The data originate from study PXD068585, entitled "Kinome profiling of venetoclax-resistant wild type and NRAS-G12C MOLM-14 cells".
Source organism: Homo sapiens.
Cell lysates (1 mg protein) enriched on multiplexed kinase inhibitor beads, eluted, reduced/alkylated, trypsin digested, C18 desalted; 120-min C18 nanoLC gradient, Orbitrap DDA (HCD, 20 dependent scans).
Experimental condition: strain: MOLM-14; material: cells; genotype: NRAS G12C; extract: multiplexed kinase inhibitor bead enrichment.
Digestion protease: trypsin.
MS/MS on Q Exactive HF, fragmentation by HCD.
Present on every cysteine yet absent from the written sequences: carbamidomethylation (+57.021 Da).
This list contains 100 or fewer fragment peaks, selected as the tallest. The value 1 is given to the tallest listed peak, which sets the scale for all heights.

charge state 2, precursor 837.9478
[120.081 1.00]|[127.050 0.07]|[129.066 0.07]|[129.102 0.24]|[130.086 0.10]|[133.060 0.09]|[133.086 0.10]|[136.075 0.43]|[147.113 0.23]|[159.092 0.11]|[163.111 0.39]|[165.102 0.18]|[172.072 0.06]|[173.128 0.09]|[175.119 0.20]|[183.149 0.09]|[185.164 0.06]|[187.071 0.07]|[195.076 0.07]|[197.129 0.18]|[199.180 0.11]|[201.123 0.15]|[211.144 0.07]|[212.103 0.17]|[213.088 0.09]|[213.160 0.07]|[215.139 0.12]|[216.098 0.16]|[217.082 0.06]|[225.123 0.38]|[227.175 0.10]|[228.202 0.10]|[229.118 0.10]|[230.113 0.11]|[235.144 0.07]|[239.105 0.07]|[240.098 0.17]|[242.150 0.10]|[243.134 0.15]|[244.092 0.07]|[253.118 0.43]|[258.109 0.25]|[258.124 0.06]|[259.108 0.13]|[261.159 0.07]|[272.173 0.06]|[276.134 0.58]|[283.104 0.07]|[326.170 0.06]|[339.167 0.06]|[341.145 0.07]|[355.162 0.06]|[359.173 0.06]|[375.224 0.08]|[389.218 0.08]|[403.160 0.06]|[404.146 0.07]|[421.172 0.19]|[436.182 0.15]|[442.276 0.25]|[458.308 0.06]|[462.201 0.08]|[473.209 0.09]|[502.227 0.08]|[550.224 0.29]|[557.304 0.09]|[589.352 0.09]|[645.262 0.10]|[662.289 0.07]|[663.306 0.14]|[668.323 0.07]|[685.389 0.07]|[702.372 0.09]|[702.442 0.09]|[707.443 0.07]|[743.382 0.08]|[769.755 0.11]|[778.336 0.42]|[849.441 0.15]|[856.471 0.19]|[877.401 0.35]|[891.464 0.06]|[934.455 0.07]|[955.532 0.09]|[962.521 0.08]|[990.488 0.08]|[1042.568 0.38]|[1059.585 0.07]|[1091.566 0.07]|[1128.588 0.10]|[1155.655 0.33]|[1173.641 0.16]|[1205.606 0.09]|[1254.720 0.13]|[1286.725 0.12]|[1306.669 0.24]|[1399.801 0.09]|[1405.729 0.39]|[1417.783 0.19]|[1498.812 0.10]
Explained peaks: 136.075 [imm(Y)], 159.092 [imm(W)], 175.119 [y1], 230.113 [a2], 240.098 [b2-H2O], 258.109 [b2], 272.173 [y2], 403.160 [b3-H2O], 404.146 [b3-NH3], 421.172 [b3], 442.276 [y4], 502.227 [b4-H2O], 557.304 [y5], 743.382 [y6], 856.471 [y7], 955.532 [y8], 1042.568 [y9], 1155.655 [y10], 1254.720 [y11], 1417.783 [y12]
Proposed sequence: QEYVLSVLWDGLPR [high]
Modified residues: none; Elemental formula: C78H119N19O22; Calculated monoisotopic mass: 1673.8777 Da; Share of listed intensity explained: 23%; Bonds covered: 11 of 13; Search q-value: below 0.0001; Source protein: Tyrosine-protein kinase Fes/Fps (FES, P07332); Position in protein: 489-502; Organism: Homo sapiens; Observed mass: 1673.881 Da; Residues whose order the peaks leave open: Q1-E2, G11-L12